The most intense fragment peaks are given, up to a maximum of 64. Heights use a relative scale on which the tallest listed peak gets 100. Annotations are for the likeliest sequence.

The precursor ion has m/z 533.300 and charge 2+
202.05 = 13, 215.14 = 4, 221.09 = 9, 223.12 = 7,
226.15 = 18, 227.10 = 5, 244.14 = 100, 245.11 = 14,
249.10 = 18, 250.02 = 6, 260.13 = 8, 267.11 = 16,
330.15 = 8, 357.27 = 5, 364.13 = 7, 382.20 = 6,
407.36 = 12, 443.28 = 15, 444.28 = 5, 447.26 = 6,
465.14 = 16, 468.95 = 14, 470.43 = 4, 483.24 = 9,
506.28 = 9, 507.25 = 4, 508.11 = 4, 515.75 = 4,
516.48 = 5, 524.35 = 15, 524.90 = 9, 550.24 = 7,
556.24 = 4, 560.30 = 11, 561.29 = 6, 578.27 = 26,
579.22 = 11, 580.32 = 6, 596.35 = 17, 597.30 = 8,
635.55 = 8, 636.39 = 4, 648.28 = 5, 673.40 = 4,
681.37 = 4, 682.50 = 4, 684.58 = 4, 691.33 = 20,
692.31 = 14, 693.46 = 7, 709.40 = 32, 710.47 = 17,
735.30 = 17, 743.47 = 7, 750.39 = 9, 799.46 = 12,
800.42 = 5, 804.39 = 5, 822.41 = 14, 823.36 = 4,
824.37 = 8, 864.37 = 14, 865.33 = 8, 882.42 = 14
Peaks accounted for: y2-H2O = 226.15, y2 = 244.14, b2-H2O = 249.10, b2 = 267.11, y3 = 357.27, b3-H2O = 364.13, b3 = 382.20, b4-H2O = 465.14, y8²⁺ = 468.95, y4 = 470.43, b4 = 483.24, parent-H2O²⁺ = 524.35, b5-H2O = 578.27, b5-H2O M+1 = 579.22, b5 = 596.35, b5 M+1 = 597.30, a6 = 681.37, y6 = 684.58, b6-H2O = 691.33, b6 = 709.40, b6 M+1 = 710.47, y7 = 799.46, y7 M+1 = 800.42, b7-H2O = 804.39, b7 = 822.41, b7 M+1 = 823.36
Peptide: EHDTILIPK
Chance of being right: 99%
Modified residues: none; Elemental formula: C48H80N12O15; Intensity explained: 57%; Bonds covered: 7 of 8; Neutral mass: 1064.585 Da; Cleavage: one end was not made by the enzyme

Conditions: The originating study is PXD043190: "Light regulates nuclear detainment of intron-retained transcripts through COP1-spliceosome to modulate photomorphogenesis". The sample analysed here came from Arabidopsis thaliana. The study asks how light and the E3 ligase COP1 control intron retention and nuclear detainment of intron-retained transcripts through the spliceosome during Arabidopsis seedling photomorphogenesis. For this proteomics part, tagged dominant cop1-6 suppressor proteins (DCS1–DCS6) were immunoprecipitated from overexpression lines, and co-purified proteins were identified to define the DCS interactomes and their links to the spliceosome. The sample: genotype: DCS6 overexpression (YFP tag); treatment: immunoprecipitation bait DCS6 (YFP tag). Proteolysis was carried out with trypsin. Acquired on Orbitrap Fusion with HCD. MS2 resolution: low (0.5 m/z tolerance).